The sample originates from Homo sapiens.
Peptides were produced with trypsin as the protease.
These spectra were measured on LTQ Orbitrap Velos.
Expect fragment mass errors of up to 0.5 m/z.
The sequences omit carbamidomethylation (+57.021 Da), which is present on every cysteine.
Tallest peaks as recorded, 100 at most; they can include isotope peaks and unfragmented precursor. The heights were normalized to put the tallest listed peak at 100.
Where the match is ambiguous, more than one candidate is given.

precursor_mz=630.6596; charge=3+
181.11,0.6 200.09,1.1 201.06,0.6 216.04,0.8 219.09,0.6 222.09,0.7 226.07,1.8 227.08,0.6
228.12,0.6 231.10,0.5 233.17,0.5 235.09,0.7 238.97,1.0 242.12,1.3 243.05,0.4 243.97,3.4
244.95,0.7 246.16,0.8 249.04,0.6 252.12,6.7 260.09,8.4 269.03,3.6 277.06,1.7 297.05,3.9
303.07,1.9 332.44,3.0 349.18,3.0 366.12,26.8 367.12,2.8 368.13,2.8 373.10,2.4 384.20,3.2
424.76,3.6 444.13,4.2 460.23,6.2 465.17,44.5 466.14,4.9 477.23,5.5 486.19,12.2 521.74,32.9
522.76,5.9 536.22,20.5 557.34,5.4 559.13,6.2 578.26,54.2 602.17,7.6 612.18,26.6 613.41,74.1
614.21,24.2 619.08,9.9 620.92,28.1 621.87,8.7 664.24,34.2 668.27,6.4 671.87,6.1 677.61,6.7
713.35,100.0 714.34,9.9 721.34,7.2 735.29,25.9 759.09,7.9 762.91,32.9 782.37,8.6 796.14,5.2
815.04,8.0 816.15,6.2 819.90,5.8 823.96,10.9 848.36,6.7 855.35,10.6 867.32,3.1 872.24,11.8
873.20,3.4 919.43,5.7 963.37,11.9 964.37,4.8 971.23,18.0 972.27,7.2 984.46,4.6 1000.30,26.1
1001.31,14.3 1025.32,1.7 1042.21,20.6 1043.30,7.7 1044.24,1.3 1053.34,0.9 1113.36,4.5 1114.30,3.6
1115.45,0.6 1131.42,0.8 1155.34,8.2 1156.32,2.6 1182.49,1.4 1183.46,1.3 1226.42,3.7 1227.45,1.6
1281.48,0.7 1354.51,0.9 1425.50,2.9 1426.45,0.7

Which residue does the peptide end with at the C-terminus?
Arginine, symbol R.

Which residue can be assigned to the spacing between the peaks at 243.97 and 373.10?
gap=129.13; residue=glutamate (E); residue mass=129.04

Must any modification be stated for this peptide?
Yes, this peptide carries a heavy SILAC label on R18.

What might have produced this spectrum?
NEEDAAELVALAQAVNAR[+6.0201]
Estimated confidence: 99%
Other candidates: nothing close

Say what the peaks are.
b14++ 713.35, b12++ 613.41, b11++ 578.26, y4 465.17, y6 664.24, b15++ 762.91, b10++ 521.74, y3 366.12, b6-H2O 612.18, y7 735.29, b10 1042.21, y5 536.22, b9 971.23, b9++ 486.19, b8 872.24, y16++ 823.96, b17++ 855.35, b11 1155.34, b7 759.09, b10 iso1 1043.30, a6 602.17, b9 iso1 972.27, y2 252.12, y8 848.36, y9++ 460.23, b5 559.13, b16++ 819.90, y9 919.43, b9-H2O++ 477.23, y4 iso1 466.14, b12 1226.42, y8++ 424.76, b2 243.97, b8 iso1 873.20, y3-NH3 349.18, b14 1425.50, y7++ 368.13, y3 iso1 367.12, b11 iso1 1156.32, b3 373.10, b12 iso1 1227.45, b13 1354.51, b14 iso1 1426.45